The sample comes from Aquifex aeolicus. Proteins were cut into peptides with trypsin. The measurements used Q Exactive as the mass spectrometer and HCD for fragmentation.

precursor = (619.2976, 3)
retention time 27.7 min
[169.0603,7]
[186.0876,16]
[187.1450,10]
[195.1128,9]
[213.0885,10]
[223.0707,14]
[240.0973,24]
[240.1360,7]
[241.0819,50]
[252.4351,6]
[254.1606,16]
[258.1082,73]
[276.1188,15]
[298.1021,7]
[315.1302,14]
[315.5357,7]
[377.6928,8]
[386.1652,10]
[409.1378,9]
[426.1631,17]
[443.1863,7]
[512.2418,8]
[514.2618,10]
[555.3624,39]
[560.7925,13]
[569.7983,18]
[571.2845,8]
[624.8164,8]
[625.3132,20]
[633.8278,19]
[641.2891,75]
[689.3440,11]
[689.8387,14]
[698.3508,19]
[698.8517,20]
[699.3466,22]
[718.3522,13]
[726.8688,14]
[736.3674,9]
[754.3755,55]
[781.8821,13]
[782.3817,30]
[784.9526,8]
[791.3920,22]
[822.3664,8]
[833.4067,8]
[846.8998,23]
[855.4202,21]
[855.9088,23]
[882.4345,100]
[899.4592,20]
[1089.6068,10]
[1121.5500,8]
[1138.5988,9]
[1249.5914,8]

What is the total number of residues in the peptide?
Residue count: 15.

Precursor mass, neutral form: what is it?
The neutral mass is 1854.871 Da, from (m/z − 1.00728) × 3.

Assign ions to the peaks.
276.12 y2+ +EQ | 254.16 b2+ +RP | 512.24 b4+ +EE | 641.29 b5+ +E | 754.38 b6+ +I | 377.69 b6++ | 882.43 b7+ +Q | 1138.60 b9+ +KQ | 569.80 b9++ | 633.83 b10++ +Q | 698.35 b11++ +E | 726.87 b12++ +G | 855.42 b14++ +QE | 258.11 y2-H2O+ | 386.17 y3-H2O+ | 443.19 y4-H2O+ | 736.37 b6-H2O+ | 1121.55 b9-NH3+ | 560.79 b9-H2O++ | 624.82 b10-H2O++ | 625.31 b10-NH3++ | 689.34 b11-H2O++ | 689.84 b11-NH3++ | 718.35 b12-NH3++ | 781.88 b13-H2O++ | 782.38 b13-NH3++ | 846.90 b14-NH3++ | 186.09 internal GQ | 315.13 internal QEG | 514.26 internal KQQE | 698.85 b11++ isotope

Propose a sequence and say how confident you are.
RPEEEIQKQQEGQEQ, 0.99

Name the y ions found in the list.
y2.

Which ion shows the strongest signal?
The peak at m/z 882.4345 is b7+: the first 7 residues (RPEEEIQ), charge 1+.